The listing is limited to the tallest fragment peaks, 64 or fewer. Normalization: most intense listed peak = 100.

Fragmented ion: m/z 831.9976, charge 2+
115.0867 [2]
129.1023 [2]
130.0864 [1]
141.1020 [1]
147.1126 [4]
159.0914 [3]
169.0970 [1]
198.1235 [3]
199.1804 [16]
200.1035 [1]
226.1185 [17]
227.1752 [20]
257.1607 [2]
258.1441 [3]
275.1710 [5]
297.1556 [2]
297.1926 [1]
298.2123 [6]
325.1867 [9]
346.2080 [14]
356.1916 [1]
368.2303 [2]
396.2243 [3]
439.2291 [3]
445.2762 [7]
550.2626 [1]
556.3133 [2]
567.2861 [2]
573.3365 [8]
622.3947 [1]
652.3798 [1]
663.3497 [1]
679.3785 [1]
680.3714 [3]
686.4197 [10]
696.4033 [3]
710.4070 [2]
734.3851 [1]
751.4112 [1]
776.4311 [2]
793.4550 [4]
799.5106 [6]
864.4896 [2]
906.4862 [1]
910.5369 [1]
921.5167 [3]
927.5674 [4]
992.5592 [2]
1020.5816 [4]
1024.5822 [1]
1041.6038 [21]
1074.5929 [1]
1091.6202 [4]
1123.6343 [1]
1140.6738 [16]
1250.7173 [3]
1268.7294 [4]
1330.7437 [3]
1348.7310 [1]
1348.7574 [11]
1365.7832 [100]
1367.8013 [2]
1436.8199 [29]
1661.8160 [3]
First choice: LIAPQVNQLLQVAQK
How sure: 99%
Could also be: none found
Matched intensity: 86%; Cleavages seen: 13 of 14
Peak assignments: 147.1126: y1+, 275.1710: y2+, 346.2080: y3+, 445.2762: y4+, 573.3365: y5+, 686.4197: y6+, 927.5674: y8+, 1041.6038: y9+, 1140.6738: y10+, 1268.7294: y11+, 1365.7832: y12+, 1436.8199: y13+, 227.1752: b2+, 298.2123: b3+, 622.3947: b6+, 864.4896: b8+, 129.1023: y1-H2O+, 130.0864: y1-NH3+, 257.1607: y2-H2O+, 258.1441: y2-NH3+, 556.3133: y5-NH3+, 910.5369: y8-NH3+, 1024.5822: y9-NH3+, 1348.7574: y12-NH3+, 710.4070: y13-NH3++, 199.1804: a2+, 141.1020: int. AP-CO, 169.0970: int. AP, 198.1235: int. PQ-CO, 200.1035: int. AQ, 226.1185: int. PQ, 297.1556: int. APQ, 325.1867: int. PQV, 356.1916: int. NQL, 396.2243: int. APQV, 439.2291: int. PQVN, 567.2861: int. PQVNQ, 680.3714: int. PQVNQL

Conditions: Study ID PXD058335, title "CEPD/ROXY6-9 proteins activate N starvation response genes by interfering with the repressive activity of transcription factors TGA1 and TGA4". The sample analysed here came from Arabidopsis thaliana. Conditions of this sample: strain: Col-0; material: root; treatment: biotin 150 µM, 1 h; extract: streptavidin pull-down of biotinylated proteins. The digesting enzyme was trypsin. Measured on Q Exactive HF. Fragments with a clear isotope pattern were recalculated as singly charged ions.